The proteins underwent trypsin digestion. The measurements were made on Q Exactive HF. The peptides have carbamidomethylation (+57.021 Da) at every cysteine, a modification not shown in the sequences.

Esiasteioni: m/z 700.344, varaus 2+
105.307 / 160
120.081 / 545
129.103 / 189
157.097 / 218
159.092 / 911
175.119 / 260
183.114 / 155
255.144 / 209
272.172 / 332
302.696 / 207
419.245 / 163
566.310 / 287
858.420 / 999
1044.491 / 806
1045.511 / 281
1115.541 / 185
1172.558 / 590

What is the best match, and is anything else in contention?
AGVGAWYEFFPR
Estimated probability: 0.99

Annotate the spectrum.
120.08 = imm. F | 129.10 = int(GV-CO) | 157.10 = int(GV) | 159.09 = imm. W | 175.12 = y1 | 255.14 = y2-NH3 | 272.17 = y2 | 419.25 = y3 | 566.31 = y4 | 858.42 = y6 | 1044.49 = y7 | 1115.54 = y8 | 1172.56 = y9

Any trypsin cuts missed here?
No site was missed.

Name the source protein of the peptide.
Alpha-1,4-glucan:maltose-1-phosphate maltosyltransferase (glgE, A0A147FC18, Microbacterium testaceum), residues 226 to 237; the same sequence is also encoded elsewhere (other genes: 3).

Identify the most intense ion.
The peak at m/z 858.420 comes from y6, that is, the last 6 residues (YEFFPR), charge 1+.

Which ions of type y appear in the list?
y1, y2, y3, y4, y6, y7, y8 and y9.